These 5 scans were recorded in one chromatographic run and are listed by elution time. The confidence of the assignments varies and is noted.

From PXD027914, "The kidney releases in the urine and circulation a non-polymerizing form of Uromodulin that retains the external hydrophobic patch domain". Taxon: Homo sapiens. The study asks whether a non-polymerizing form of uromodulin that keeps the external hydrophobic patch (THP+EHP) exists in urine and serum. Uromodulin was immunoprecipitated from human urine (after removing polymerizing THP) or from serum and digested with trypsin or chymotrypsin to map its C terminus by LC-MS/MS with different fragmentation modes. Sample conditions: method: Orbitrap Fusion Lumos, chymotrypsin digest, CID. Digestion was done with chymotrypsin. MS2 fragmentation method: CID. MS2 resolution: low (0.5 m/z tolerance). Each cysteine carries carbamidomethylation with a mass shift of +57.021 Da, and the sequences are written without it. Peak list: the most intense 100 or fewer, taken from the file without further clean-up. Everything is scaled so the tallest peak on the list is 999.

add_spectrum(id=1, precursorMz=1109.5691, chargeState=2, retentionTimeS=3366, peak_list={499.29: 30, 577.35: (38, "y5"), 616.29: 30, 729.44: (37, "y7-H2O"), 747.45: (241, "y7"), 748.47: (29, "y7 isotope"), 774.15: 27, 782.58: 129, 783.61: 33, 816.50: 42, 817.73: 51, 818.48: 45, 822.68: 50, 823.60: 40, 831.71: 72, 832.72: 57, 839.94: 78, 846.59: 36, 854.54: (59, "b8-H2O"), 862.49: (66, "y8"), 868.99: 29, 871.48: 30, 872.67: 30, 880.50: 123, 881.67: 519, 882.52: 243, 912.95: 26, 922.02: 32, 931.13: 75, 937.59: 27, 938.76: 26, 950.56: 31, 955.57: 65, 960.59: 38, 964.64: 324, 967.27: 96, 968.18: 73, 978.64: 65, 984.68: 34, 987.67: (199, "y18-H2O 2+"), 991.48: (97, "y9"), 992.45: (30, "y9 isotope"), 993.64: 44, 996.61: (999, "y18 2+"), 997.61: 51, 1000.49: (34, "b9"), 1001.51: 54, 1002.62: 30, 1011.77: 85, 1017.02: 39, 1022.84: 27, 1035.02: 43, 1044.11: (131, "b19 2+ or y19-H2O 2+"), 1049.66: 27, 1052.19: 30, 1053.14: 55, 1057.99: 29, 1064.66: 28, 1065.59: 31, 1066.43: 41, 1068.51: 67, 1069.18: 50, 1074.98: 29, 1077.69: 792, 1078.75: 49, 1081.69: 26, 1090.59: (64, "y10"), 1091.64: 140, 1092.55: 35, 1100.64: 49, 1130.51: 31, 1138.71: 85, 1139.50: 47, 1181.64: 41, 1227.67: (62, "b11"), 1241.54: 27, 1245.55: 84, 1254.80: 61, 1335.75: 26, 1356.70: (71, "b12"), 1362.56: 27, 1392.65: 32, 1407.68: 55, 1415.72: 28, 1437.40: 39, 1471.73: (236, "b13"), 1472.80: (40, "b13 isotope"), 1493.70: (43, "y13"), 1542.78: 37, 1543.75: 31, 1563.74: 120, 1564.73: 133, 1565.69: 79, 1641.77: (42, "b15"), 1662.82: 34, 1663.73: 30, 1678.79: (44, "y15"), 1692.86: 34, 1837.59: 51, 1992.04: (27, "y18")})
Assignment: ILPSEGKM(+15.99)QQVEN(+0.98)GLSEKTL
Conf.: 99%
Residues the ladder does not order: P3-E5, G6-K7, M8-Q9, G14-L15, S16-L20

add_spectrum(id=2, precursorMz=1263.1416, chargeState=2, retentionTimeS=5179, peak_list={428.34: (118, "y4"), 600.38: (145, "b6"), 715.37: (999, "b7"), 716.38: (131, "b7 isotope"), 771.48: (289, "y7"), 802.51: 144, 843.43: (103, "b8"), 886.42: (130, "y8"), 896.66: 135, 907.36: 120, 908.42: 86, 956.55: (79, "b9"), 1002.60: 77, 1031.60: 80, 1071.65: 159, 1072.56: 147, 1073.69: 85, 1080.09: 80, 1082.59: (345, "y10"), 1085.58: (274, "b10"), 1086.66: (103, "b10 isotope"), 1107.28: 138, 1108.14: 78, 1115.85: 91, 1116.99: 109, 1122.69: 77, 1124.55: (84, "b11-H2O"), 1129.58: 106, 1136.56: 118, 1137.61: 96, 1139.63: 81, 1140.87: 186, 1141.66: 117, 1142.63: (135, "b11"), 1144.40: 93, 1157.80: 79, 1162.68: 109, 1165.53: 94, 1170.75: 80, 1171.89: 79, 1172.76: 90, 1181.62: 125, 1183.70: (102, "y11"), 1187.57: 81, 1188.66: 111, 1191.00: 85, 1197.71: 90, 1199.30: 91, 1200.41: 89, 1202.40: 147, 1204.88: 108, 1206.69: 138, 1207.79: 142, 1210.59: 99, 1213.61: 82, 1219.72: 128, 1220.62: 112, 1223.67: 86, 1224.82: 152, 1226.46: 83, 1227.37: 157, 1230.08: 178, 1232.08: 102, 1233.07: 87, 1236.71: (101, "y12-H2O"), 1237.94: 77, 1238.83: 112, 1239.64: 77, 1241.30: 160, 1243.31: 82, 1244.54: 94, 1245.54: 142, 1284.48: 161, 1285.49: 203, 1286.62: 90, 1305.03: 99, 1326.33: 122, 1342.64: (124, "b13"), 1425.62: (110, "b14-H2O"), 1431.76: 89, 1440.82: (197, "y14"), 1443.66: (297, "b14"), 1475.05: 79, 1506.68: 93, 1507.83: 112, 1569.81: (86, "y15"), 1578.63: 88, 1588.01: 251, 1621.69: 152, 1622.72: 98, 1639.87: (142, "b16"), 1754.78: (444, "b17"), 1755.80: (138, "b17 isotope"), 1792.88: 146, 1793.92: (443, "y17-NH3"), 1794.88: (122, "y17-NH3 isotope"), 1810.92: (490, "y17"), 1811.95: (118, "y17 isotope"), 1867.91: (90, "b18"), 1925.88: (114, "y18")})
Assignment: RADGTVN(+0.98)QIEGEATPVN(+0.98)LTEPAKL
Conf.: 95%
Residues the ladder does not order: R1-V6, E12-A13, P15-V16, T19-E20, P21-L24

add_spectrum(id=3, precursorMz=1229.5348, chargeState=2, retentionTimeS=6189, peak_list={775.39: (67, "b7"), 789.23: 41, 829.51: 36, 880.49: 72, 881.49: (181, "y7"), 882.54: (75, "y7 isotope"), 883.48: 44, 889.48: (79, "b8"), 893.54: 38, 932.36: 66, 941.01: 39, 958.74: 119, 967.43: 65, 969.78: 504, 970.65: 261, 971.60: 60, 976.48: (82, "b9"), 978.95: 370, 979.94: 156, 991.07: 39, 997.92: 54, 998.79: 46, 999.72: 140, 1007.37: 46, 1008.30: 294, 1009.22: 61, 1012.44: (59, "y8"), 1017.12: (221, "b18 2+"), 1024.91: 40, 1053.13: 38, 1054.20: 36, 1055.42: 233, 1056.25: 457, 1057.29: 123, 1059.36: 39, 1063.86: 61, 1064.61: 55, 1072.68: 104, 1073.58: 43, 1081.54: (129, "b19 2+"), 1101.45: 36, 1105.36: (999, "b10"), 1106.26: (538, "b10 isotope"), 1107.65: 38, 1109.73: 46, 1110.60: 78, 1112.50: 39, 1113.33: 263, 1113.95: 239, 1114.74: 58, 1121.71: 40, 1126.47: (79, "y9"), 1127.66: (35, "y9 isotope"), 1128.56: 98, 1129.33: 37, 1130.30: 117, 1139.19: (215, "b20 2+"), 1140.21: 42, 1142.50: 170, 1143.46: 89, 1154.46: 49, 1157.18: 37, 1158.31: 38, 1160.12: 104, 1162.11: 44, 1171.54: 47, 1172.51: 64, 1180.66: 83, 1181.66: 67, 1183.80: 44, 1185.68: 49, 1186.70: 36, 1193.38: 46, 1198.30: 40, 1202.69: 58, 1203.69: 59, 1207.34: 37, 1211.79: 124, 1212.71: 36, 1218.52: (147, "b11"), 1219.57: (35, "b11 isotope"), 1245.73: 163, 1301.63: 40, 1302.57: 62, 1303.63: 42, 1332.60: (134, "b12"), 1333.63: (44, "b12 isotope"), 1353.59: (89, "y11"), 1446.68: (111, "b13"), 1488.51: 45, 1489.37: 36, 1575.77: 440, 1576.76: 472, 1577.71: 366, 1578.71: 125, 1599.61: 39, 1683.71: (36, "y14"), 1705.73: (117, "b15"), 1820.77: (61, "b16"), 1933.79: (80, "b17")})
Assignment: TAERTSQ(+0.98)NSELNNMQDLVEDY
Conf.: 70%
Lower-ranked matches: TAERTSQN(+0.98)SELNNMQDLVEDY, probability 25%
The site of the modification is ambiguous.

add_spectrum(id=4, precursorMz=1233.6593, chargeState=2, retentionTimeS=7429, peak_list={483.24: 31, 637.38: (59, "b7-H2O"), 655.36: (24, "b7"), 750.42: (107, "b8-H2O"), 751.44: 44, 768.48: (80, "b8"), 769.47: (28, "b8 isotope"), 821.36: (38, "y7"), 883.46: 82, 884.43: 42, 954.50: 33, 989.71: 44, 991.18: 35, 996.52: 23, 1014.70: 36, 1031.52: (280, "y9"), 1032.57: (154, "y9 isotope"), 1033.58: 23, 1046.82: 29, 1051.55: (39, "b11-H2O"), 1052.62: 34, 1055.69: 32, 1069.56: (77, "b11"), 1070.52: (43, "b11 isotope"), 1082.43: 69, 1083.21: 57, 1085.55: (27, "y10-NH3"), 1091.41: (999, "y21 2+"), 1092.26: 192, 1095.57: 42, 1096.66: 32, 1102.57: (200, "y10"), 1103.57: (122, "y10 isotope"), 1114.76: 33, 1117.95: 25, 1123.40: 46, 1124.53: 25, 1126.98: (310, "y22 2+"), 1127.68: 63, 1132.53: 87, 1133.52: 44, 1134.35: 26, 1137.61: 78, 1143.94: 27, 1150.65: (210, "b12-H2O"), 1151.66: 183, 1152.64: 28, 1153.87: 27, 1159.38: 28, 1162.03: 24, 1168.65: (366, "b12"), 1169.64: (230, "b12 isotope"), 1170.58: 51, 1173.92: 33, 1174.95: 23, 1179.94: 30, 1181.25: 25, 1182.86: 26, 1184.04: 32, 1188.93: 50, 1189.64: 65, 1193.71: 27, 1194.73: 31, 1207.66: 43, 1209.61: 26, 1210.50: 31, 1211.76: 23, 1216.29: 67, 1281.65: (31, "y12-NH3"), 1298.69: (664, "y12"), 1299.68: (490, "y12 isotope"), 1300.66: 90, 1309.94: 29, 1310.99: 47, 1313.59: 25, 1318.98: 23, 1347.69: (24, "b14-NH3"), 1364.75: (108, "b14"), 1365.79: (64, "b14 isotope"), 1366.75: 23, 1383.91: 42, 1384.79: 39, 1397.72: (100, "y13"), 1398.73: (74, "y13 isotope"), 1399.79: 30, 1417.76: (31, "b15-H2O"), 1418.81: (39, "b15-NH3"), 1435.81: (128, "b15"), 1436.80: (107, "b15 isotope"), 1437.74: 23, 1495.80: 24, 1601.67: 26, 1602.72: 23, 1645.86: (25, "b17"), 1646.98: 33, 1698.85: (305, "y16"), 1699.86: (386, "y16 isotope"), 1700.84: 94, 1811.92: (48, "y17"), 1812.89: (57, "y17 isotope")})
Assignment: LTAPGSQLPGFVPVAPICTDKINA
Conf.: 99%
Residues the ladder does not order: L1-T2, P4-Q7, P9-F11, P13-V14, P16-I17, C18-A24

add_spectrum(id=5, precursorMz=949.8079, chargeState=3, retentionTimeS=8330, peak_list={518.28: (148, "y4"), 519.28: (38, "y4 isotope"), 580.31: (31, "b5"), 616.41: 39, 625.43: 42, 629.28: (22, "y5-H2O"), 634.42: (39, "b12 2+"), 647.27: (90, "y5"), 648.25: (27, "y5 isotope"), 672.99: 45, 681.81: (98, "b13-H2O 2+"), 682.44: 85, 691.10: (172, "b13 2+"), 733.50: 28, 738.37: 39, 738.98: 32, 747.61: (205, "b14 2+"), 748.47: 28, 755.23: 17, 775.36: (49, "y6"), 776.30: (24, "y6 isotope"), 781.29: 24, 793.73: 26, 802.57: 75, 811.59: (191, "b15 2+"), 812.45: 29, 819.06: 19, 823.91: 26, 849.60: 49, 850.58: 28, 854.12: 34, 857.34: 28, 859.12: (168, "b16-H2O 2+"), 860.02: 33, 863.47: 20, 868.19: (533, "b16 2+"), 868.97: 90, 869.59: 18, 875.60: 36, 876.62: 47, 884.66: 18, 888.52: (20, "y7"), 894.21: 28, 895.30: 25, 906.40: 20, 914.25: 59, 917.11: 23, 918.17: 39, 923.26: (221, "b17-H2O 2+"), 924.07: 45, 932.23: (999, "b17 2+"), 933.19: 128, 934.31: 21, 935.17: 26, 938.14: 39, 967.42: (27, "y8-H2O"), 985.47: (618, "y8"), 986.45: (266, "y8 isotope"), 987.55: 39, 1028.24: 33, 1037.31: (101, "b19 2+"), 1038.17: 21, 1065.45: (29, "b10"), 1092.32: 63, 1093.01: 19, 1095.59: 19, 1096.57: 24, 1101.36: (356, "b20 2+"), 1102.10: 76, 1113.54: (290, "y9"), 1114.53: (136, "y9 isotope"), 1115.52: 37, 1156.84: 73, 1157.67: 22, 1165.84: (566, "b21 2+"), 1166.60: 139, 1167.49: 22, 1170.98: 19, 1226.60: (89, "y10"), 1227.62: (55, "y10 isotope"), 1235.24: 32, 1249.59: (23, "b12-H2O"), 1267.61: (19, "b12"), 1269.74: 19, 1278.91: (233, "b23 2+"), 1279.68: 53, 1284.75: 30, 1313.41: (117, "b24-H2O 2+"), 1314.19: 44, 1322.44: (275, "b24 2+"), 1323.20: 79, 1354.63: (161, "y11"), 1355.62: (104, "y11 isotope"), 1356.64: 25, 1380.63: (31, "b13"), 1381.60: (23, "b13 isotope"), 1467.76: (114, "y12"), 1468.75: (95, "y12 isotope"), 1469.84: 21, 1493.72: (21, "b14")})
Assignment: THVLEGPDTN(+0.98)TTIIQLQPLQEPESW
Conf.: 90%
Residues the ladder does not order: T1-E5, G6-N10, P22-E23